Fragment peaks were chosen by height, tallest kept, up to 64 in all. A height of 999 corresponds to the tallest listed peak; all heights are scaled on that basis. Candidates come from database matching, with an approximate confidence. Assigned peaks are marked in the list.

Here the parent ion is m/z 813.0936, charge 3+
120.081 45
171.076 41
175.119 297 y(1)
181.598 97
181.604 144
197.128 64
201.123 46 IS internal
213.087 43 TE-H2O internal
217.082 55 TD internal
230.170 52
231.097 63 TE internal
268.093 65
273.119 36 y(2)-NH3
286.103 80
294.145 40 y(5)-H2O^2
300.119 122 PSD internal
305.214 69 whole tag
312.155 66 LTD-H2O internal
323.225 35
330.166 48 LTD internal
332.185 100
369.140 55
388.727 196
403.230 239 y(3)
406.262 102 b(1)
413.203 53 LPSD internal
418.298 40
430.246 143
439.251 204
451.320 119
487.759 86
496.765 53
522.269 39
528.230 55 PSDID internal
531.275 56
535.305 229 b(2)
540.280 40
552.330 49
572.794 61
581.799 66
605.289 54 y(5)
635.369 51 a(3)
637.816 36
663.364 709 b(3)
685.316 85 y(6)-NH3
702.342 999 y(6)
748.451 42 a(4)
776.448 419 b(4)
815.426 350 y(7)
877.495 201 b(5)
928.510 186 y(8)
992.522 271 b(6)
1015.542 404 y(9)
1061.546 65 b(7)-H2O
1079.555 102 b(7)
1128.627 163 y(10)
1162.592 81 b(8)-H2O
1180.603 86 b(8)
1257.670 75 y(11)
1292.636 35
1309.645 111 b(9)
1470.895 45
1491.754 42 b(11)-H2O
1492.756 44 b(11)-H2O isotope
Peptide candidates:
- (tmtpro)-TEQLTDSTEISLLPSDIDR, near certain, 99%
PTMs: a TMTpro tag on the N-terminus
Calculated monoisotopic mass: 2436.2556 Da
Error: +1.4 ppm
Protein: Glycerol-3-phosphate dehydrogenase, mitochondrial (Gpd2, Q64521)
Precursor neutral mass: 2436.259 Da

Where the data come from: Organism: Mus musculus. Recorded for this sample: multiplex: pooled TMTpro-16plex channels of mixed experimental conditions. Digestion was done with trypsin. Peptides were fragmented with HCD and the spectra were recorded on Orbitrap Eclipse.